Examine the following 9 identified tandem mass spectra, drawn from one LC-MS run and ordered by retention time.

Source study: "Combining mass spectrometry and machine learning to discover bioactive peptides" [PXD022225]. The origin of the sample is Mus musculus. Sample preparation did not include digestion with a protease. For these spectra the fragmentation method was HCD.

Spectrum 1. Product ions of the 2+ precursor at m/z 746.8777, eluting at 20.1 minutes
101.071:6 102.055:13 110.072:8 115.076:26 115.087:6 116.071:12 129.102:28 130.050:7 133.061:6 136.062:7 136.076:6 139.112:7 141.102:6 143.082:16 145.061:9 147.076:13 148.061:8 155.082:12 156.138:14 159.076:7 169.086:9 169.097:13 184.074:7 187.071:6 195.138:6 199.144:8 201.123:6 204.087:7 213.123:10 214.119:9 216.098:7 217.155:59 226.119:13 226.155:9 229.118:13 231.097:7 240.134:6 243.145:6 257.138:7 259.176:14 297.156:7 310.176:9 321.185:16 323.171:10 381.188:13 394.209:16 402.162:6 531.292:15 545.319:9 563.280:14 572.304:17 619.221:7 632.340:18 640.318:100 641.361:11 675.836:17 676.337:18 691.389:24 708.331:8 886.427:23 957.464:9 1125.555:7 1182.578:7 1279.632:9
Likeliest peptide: AAAPGPAAGGEAPKAGEA
Conf.: very likely, 90%
Next best: nothing close
Molecular formula: C63H101N19O23
Taxon: Mus musculus
Order taken from the database: P6-A7, G9-A12, P13-A18
What each peak is: 572.304 [y6] | 886.427 [y10] | 957.464 [y11] | 1125.555 [y13] | 563.280 [y13++] | 1182.578 [y14] | 1279.632 [y15] | 640.318 [y15++] | 675.836 [y16++] | 143.082 [b2] | 214.119 [b3] | 115.087 [a2] | 226.119 [int APG] | 240.134 [int AAP] | 297.156 [int AAPG] | 323.171 [int APGP] | 394.209 [int PGPAA] | 102.055 [imm(E)] | 676.337 [y16++ 13C]

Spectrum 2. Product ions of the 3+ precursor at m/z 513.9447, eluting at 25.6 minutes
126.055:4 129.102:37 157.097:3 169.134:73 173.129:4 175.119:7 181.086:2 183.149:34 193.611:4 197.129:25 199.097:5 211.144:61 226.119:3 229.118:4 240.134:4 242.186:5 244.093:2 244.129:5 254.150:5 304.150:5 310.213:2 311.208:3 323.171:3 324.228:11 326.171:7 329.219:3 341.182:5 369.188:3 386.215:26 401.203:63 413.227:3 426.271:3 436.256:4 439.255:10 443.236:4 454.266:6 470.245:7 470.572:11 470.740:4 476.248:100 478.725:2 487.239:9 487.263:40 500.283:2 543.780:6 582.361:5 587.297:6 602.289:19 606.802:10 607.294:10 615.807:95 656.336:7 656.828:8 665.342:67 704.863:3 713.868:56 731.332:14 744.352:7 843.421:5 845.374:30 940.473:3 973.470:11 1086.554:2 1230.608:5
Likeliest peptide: IPVGSLKNEDTPNR
Conf.: near certain, 99%
Next best: nothing close
Molecular formula: C65H110N20O23
Taxon: Mus musculus
Order taken from the database: P12-N13
What each peak is: 175.119 [y1] | 386.215 [y3] | 193.611 [y3++] | 487.263 [y4] | 602.289 [y5] | 731.332 [y6] | 845.374 [y7] | 973.470 [y8] | 487.239 [y8++] | 1086.554 [y9] | 543.780 [y9++] | 587.297 [y10++] | 1230.608 [y11] | 615.807 [y11++] | 665.342 [y12++] | 713.868 [y13++] | 476.248 [y13+++] | 211.144 [b2] | 310.213 [b3] | 454.266 [b5] | 369.188 [y3-NH3] | 478.725 [y8-NH3++] | 606.802 [y11-H2O++] | 607.294 [y11-NH3++] | 656.336 [y12-H2O++] | 656.828 [y12-NH3++] | 704.863 [y13-H2O++] | 436.256 [b5-H2O] | 183.149 [a2] | 426.271 [a5] | 129.102 [int VG-CO] | 157.097 [int VG] | 169.134 [int PV-CO] | 197.129 [int PV] | 226.119 [int VGS-H2O] | 242.186 [int LK] | 244.093 [int NE] | 244.129 [int VGS] | 254.150 [int PVG] | 311.208 [int SLK-H2O] | 329.219 [int SLK] | 341.182 [int PVGS] | 582.361 [int PVGSLK]

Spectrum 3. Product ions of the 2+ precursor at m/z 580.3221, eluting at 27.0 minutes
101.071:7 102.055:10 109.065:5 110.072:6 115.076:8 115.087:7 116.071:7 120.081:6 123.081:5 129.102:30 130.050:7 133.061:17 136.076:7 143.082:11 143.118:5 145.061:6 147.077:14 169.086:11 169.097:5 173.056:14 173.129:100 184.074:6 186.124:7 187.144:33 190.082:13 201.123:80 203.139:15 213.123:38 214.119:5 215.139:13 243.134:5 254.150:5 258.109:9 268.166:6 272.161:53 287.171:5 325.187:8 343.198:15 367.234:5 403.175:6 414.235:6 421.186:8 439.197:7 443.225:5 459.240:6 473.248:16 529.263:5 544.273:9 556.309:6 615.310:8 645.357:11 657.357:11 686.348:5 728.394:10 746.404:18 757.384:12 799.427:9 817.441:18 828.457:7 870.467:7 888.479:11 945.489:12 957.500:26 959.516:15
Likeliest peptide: SLAAATGKQELA
Conf.: near certain, 99%
Next best: nothing close
Molecular formula: C49H86N14O18
Taxon: Mus musculus
Order taken from the database: S1-L2, G7-Q9, L11-A12
What each peak is: 203.139 [y2] | 645.357 [y6] | 746.404 [y7] | 817.441 [y8] | 888.479 [y9] | 959.516 [y10] | 201.123 [b2] | 272.161 [b3] | 343.198 [b4] | 414.235 [b5] | 828.457 [b9] | 957.500 [b10] | 728.394 [y7-H2O] | 799.427 [y8-H2O] | 870.467 [y9-H2O] | 254.150 [b3-H2O] | 325.187 [b4-H2O] | 173.129 [a2] | 115.087 [int AA-CO] | 143.082 [int AA] | 186.124 [int GK] | 214.119 [int AAA] | 215.139 [int EL-CO] | 243.134 [int EL] | 258.109 [int QE] | 287.171 [int TGK] | 443.225 [int GKQE] | 101.071 [imm(Q)] | 102.055 [imm(E)]

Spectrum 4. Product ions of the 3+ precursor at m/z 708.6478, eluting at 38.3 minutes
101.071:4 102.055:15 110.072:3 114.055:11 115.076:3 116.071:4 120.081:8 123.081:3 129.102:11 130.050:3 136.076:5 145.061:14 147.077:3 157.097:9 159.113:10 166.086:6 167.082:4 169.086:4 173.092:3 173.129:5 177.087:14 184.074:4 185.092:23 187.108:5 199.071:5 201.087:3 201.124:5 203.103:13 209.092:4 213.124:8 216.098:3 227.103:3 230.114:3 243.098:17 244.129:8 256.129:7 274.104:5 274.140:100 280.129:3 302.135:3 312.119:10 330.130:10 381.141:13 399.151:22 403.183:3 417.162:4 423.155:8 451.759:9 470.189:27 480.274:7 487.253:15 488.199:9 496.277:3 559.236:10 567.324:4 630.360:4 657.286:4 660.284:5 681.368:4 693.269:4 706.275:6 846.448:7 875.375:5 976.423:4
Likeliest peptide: [+42.0106]-AESSAATQSPSVSSSSSGAEPSA
Conf.: near certain, 99%
Next best: nothing close
Molecular formula: C83H134N24O41
Taxon: Mus musculus
Order taken from the database: Q8-S9, P10-A19, S22-A23
What each peak is: 177.087 [y2] | 274.140 [y3] | 403.183 [y4] | 114.055 [b1] | 243.098 [b2] | 330.130 [b3] | 417.162 [b4] | 488.199 [b5] | 559.236 [b6] | 660.284 [b7] | 875.375 [b9] | 256.129 [y3-H2O] | 312.119 [b3-H2O] | 399.151 [b4-H2O] | 470.189 [b5-H2O] | 302.135 [a3] | 145.061 [int SG] | 157.097 [int SP-CO] | 159.113 [int SV-CO] | 167.082 [int SP-H2O] | 173.092 [int AT] | 185.092 [int SP] | 187.108 [int SV] | 201.087 [int AE] | 209.092 [int EP-H2O] | 216.098 [int QS] | 227.103 [int EP] | 230.114 [int TQ] | 244.129 [int AAT] | 101.071 [imm(Q)] | 102.055 [imm(E)]

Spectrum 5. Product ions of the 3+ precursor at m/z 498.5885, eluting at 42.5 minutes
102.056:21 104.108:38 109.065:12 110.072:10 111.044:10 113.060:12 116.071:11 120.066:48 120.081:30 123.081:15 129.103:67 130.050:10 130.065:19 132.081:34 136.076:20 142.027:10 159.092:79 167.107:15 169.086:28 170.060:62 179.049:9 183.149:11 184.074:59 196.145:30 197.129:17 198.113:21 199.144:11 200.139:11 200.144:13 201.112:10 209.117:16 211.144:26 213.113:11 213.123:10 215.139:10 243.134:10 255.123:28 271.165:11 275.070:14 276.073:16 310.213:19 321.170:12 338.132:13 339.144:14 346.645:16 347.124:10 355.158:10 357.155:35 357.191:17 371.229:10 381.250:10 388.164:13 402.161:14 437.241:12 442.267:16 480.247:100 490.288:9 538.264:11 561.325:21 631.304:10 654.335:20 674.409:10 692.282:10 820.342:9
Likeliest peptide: WSRM[+15.9949]DQLAKELT
Conf.: near certain, 99%
Next best: nothing close
Molecular formula: C64H104N18O21S
Taxon: Mus musculus
Order taken from the database: S2-D5, K9-E10
What each peak is: 120.066 [y1] | 490.288 [y4] | 561.325 [y5] | 674.409 [y6] | 654.335 [y11++] | 692.282 [b5] | 346.645 [b5++] | 820.342 [b6] | 631.304 [b10++] | 102.056 [y1-H2O] | 215.139 [y2-H2O] | 338.132 [b5-NH3++] | 402.161 [b6-NH3++] | 371.229 [int KEL] | 442.267 [int LAKE] | 159.092 [imm(W)]

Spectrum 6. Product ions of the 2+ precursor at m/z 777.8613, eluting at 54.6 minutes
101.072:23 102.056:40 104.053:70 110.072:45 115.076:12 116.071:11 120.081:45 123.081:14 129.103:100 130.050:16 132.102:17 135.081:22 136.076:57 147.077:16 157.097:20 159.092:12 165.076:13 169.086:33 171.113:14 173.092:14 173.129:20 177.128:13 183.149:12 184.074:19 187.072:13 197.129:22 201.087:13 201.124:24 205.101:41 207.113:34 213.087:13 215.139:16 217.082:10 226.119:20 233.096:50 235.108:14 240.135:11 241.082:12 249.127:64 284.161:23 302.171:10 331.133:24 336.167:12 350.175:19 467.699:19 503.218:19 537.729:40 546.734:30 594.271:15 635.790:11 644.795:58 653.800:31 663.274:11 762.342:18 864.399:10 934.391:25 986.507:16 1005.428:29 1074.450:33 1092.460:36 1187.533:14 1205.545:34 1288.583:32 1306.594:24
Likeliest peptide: PTHPDDVGDASLTMV
Conf.: near certain, 99%
Next best: nothing close
Molecular formula: C65H103N17O25S
Taxon: Mus musculus
Order taken from the database: P1-H3, P4-D6, G8-D9, M14-V15
What each peak is: 249.127 [y2] | 350.175 [y3] | 336.167 [b3] | 663.274 [b6] | 762.342 [b7] | 934.391 [b9] | 467.699 [b9++] | 1005.428 [b10] | 503.218 [b10++] | 1092.460 [b11] | 546.734 [b11++] | 1205.545 [b12] | 1306.594 [b13] | 653.800 [b13++] | 1074.450 [b11-H2O] | 537.729 [b11-H2O++] | 1187.533 [b12-H2O] | 594.271 [b12-H2O++] | 1288.583 [b13-H2O] | 644.795 [b13-H2O++] | 171.113 [a2] | 129.103 [int VG-CO] | 157.097 [int VG] | 173.129 [int SL-CO] | 187.072 [int DA] | 197.129 [int LT-H2O] | 201.124 [int SL] | 205.101 [int TM-CO] | 213.087 [int PD] | 215.139 [int LT] | 233.096 [int TM] | 284.161 [int SLT-H2O] | 302.171 [int SLT] | 104.053 [imm(M)] | 110.072 [imm(H)]

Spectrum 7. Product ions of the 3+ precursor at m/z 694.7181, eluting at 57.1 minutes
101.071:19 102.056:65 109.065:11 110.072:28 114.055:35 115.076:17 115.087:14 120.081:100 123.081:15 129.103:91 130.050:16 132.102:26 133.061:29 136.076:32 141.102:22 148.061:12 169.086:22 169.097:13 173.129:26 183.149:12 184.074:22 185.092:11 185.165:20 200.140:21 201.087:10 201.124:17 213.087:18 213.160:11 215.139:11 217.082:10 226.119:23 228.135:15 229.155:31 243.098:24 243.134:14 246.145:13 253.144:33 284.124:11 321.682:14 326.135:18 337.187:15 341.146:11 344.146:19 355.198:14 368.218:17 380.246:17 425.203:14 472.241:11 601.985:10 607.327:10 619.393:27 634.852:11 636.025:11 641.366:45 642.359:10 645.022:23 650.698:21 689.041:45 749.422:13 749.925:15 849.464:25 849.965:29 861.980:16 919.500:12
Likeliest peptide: [+42.0106]-AETVADTRRLITKPQNLN
Conf.: very likely, 90%
Next best: nothing close
Molecular formula: C88H152N28O30
Taxon: Mus musculus
Order taken from the database: V4-I11, T12-K13, P14-Q15
What each peak is: 133.061 [y1] | 246.145 [y2] | 114.055 [b1] | 243.098 [b2] | 344.146 [b3] | 634.852 [b11++] | 749.422 [b13++] | 861.980 [b15++] | 228.135 [y2-H2O] | 326.135 [b3-H2O] | 425.203 [b4-H2O] | 689.041 [prec-NH3+++] | 101.071 [imm(Q)] | 102.056 [imm(E)] | 749.925 [b13++ 13C]

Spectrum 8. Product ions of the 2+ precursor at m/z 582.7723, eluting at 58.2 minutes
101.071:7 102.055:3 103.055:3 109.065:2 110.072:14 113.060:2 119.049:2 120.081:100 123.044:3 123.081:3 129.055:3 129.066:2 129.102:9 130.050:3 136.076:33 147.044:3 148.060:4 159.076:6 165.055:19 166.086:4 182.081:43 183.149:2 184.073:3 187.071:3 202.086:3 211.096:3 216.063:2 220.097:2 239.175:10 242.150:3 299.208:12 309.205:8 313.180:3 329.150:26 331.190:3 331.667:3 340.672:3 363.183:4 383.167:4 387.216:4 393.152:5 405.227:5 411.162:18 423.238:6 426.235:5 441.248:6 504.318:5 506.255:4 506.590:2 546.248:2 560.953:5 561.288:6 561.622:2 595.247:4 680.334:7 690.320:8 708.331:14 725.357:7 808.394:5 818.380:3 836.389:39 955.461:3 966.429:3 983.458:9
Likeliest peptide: DASHPSLQFY
Conf.: near certain, 99%
Next best: nothing close
Molecular formula: C53H73N13O17
Taxon: Mus musculus
Order taken from the database: D1-A2, S3-H4, P5-S6
What each peak is: 182.081 [y1] | 329.150 [y2] | 187.071 [b2] | 411.162 [b4] | 595.247 [b6] | 708.331 [b7] | 836.389 [b8] | 983.458 [b9] | 393.152 [b4-H2O] | 690.320 [b7-H2O] | 818.380 [b8-H2O] | 966.429 [b9-NH3] | 159.076 [a2] | 383.167 [a4] | 680.334 [a7] | 808.394 [a8] | 955.461 [a9] | 242.150 [int LQ] | 426.235 [int PSLQ] | 101.071 [imm(Q)] | 110.072 [imm(H)] | 120.081 [imm(F)] | 136.076 [imm(Y)]

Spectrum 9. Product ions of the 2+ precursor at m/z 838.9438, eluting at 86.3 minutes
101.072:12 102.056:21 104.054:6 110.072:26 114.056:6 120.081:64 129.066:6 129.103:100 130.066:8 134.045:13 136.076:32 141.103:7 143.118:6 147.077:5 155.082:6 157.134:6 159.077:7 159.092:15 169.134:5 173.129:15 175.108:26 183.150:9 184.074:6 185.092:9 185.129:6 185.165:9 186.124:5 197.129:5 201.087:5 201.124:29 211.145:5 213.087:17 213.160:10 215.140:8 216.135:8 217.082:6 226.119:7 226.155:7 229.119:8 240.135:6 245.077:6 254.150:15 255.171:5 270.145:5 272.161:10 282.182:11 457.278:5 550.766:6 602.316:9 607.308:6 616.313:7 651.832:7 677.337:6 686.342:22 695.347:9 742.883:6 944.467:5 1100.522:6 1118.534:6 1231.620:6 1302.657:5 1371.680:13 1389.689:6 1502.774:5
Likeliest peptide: ASKGLGSDLDSSLASLVG
Conf.: very likely, 90%
Next best: nothing close
Molecular formula: C70H121N19O28
Taxon: Mus musculus
Order taken from the database: A1-S2, K3-L5, G6-D10, V17-G18
What each peak is: 175.108 [y2] | 159.077 [b2] | 457.278 [b5] | 944.467 [b10] | 1118.534 [b12] | 1231.620 [b13] | 616.313 [b13++] | 1302.657 [b14] | 651.832 [b14++] | 1389.689 [b15] | 695.347 [b15++] | 1502.774 [b16] | 270.145 [b3-NH3] | 1100.522 [b12-H2O] | 550.766 [b12-H2O++] | 607.308 [b13-H2O++] | 1371.680 [b15-H2O] | 686.342 [b15-H2O++] | 742.883 [b16-H2O++] | 254.150 [int SLA-H2O] | 272.161 [int SLA]